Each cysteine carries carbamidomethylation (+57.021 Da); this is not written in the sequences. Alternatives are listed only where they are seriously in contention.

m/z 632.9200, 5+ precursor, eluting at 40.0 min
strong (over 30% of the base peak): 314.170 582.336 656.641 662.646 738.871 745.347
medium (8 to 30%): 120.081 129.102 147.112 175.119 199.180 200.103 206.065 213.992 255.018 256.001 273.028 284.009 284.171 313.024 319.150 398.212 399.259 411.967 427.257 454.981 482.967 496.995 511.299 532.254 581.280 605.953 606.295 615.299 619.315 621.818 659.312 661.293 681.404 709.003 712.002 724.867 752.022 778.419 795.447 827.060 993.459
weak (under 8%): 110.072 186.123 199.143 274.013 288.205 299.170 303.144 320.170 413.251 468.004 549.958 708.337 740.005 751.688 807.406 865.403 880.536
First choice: YRPDEQPSLRPHHDSSTFTLNVALNHK via the M+1 peak 90%
Mods: none
Intensity explained: 37%
Bonds covered: 14 of 26
Protein's organism: Homo sapiens
Explained peaks: 110.07 (immonium H), 120.08 (immonium F), 129.10 (y1-18), 147.11 (y1), 284.17 (y2), 299.17 (internal ALN), 303.14 (b2-17), 320.17 (b2), 398.21 (y3), 511.30 (y4), 532.25 (b4), 582.34 (y5), 605.95 (b15^3), 621.82 (b10^2), 661.29 (b5), 681.40 (y6), 738.87 (b12^2), 778.42 (y7-17), 795.45 (y7), 807.41 (b13^2), 827.06 (b21^3), 993.46 (b17-18^2)

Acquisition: The specimen is from Homo sapiens. The protease used was trypsin. The fragments were produced by HCD.